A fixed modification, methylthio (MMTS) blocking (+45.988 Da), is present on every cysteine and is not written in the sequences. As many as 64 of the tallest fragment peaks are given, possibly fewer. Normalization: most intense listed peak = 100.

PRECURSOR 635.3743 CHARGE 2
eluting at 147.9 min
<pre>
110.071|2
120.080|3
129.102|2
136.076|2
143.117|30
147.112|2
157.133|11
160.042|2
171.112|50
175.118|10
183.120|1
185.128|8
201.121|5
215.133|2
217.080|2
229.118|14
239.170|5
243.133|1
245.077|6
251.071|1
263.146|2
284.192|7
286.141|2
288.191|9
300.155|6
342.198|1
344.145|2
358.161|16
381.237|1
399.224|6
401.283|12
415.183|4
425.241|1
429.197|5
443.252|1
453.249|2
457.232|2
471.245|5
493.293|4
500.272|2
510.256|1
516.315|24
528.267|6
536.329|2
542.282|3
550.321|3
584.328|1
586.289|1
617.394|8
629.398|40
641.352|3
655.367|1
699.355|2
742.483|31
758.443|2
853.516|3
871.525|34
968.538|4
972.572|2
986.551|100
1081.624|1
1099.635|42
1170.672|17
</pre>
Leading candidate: VAIDELLDIIR [firm]
PTMs: none
Chemical formula: C57H100N14O18
Mass error: +0.0 ppm
Matched intensity: 85%
Bond coverage: 9 of 10
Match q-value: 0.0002
Protein match: Endoplasmic reticulum oxidoreductin-1 (HPBE_LOCUS14879, A0A3P8DKB0)
Protein positions: 346-356
Organism: Heligmosomoides polygyrus
Assignments: 986.551 is y8; 171.112 is b2; 1099.635 is y9; 629.398 is y5; 871.525 is y7; 742.483 is y6; 143.117 is a2; 516.315 is y4; 1170.672 is y10; 358.161 is internal-IDE; 229.118 is internal-ID; 401.283 is y3; 157.133 is internal-AI-CO; 175.118 is y1; 185.128 is internal-AI; 399.224 is b4; 528.267 is b5; 300.155 is internal-AID; 245.077 is internal-DE; 471.245 is internal-IDEL; 429.197 is internal-AIDE; 968.538 is y8-H2O; 550.321 is y9 2+; 853.516 is y7-H2O; 641.352 is b6; 217.080 is internal-DE-CO; 500.272 is a5; 510.256 is b5-H2O; 243.133 is internal-EL; 1081.624 is y9-H2O

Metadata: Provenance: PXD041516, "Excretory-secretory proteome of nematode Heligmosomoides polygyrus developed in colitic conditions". The sample under study is from Heligmosomoides polygyrus bakeri. Recorded for this sample: material: excretory-secretory products; time: L4 stage (6 days post infection). The protease used was trypsin. Mass spectrometer: LTQ Orbitrap Elite.